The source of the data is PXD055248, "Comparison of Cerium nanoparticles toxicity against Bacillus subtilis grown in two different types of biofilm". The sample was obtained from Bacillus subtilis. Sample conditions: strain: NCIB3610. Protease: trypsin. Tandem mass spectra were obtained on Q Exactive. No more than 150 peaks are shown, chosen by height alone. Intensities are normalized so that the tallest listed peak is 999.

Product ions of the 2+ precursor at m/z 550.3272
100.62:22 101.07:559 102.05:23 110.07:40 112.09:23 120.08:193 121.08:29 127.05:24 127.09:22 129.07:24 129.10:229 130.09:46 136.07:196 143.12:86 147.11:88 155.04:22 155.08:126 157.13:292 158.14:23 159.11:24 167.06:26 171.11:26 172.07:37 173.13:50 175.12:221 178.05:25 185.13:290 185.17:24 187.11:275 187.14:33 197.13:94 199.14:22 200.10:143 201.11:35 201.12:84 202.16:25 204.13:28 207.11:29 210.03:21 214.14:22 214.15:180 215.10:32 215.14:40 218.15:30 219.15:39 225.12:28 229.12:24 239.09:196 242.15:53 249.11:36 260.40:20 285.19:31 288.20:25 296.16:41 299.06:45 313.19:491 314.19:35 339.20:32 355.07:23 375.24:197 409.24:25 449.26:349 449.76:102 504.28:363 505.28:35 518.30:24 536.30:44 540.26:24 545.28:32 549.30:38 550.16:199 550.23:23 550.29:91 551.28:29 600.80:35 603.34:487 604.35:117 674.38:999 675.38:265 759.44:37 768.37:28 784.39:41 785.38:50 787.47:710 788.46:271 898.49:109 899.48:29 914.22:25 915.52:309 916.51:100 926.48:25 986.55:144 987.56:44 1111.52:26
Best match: LAQLAVESIR (confident)
Chemical formula: C48H86N14O15
Theoretical neutral mass: 1098.6397 Da
Precursor mass error: +0.1 ppm
Bond coverage: 9 of 9
Species: Bacillus subtilis
Neutral mass: 1098.640 Da
Residues the ladder does not order: none
Fragment matches: {"101.07": "Q immonium", "102.05": "E immonium", "143.12": "internal AV-CO", "157.13": "a2", "158.14": "a2+i", "171.11": "internal AV", "173.13": "internal SI-CO", "175.12": "y1", "185.13": "b2", "200.10": "internal AQ", "201.11": "internal AQ+i", "201.12": "internal SI", "214.15": "internal QL-CO", "229.12": "internal VE", "242.15": "internal QL", "285.19": "a3", "288.20": "y2", "296.16": "b3-NH3", "313.19": "b3", "314.19": "b3+i", "375.24": "y3", "409.24": "b4-NH3", "449.26": "y8-H2O²⁺", "504.28": "y4", "505.28": "y4+i", "603.34": "y5", "674.38": "y6", "675.38": "y6+i", "787.47": "y7", "898.49": "y8-NH3", "899.48": "y8-NH3+i", "915.52": "y8", "986.55": "y9", "987.56": "y9+i"}